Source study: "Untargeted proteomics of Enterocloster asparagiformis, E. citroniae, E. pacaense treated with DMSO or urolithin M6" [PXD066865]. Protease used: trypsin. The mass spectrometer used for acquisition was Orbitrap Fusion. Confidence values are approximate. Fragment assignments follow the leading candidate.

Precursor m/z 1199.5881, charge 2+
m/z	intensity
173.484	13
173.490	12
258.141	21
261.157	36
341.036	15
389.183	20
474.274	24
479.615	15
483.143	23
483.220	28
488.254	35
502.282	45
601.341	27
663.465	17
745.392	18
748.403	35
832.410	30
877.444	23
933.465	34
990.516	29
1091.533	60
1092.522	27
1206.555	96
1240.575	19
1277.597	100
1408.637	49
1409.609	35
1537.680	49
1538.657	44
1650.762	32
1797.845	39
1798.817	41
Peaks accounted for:
* 261.16 = y2+
* 745.39 = y6+
* 832.41 = y7+
* 933.47 = y8+
* 1091.53 = y10+
* 1206.56 = y11+
* 1277.60 = y12+
* 1408.64 = y13+
* 1537.68 = y14+
* 1650.76 = y15+
* 1797.85 = y16+
* 389.18 = b4+
* 601.34 = b6+
* 748.40 = b7+
* 990.52 = b9+
Possible sequences:
- MISGLVFLEMAN[Deamidated]GTTSNEIQNK | 95%
PTMs: deamidation on N12
Precursor mass error: +2.5 ppm
Backbone bonds with an ion: 12 of 21